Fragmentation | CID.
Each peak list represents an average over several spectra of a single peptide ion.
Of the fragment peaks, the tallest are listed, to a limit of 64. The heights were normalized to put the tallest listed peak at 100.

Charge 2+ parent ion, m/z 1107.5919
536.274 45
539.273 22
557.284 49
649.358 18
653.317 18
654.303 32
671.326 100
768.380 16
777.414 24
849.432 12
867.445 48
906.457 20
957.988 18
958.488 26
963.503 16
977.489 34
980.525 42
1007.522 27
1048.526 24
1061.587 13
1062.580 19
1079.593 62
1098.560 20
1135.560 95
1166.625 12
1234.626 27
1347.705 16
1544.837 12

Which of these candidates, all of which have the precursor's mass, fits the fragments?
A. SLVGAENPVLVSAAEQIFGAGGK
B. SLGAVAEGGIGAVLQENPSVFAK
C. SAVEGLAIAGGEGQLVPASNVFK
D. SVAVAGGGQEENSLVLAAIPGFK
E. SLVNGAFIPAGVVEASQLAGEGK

The answer is SLVGAENPVLVSAAEQIFGAGGK, option A.

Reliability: secure, 99%
Peak assignments:
- 536.274: y6
- 649.358: y7
- 777.414: y8
- 906.457: y9
- 977.489: y10
- 1048.526: y11
- 1135.560: y12
- 1234.626: y13
- 1347.705: y14
- 957.988: y20++
- 1007.522: y21++
- 557.284: b6
- 671.326: b7
- 768.380: b8
- 867.445: b9
- 980.525: b10
- 1079.593: b11
- 1166.625: b12
- 539.273: b6-H2O
- 653.317: b7-H2O
- 654.303: b7-NH3
- 849.432: b9-H2O
- 963.503: b10-NH3
- 1061.587: b11-H2O
- 958.488: y20++ isotope